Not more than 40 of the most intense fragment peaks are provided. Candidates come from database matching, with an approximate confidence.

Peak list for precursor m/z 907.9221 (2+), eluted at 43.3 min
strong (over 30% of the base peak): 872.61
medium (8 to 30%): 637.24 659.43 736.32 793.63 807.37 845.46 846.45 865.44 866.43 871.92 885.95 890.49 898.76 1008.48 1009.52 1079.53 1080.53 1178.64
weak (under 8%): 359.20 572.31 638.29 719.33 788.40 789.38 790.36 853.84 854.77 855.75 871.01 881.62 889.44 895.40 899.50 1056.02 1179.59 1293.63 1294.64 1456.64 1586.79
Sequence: (+57.02)-TAEYDVAYGESHLFR - moderate
Measured neutral mass: 1813.830 Da
What each peak is:
572.31 y4+
659.43 y5+ +S
788.40 y6+ +E
845.46 y7+ +G
1008.48 y8+ +Y
1079.53 y9+ +A
1178.64 y10+ +V
1293.63 y11+ +D
1456.64 y12+ +Y
793.63 y13++ +E
359.20 b3+ +(+57.02)-TAE
637.24 b5+ +YD
736.32 b6+ +V
807.37 b7+ +A
719.33 b6-NH3+
789.38 b7-H2O+
898.76 precursor-H2O++
638.29 b5+ isotope
846.45 y7+ isotope
1009.52 y8+ isotope
1080.53 y9+ isotope
1179.59 y10+ isotope
1294.64 y11+ isotope

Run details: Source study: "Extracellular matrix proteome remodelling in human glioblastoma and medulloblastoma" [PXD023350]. In terms of species, the sample is from Homo sapiens. Tissue was decellularized with 1% Triton X-100 and then 2% deoxycholate. The ECM was solubilized in deoxycholate, reduced, alkylated, trypsin-digested and desalted on C18 tips. Label-free LC-MS/MS was run on an LTQ Orbitrap Velos. Conditions of this sample: material: brain tissue; extract: decellularized extracellular matrix. The sample was digested using trypsin. The peptide ions were fragmented by CID; the mass spectrometer was LTQ Orbitrap Velos. Fragment tolerance: 0.5 m/z.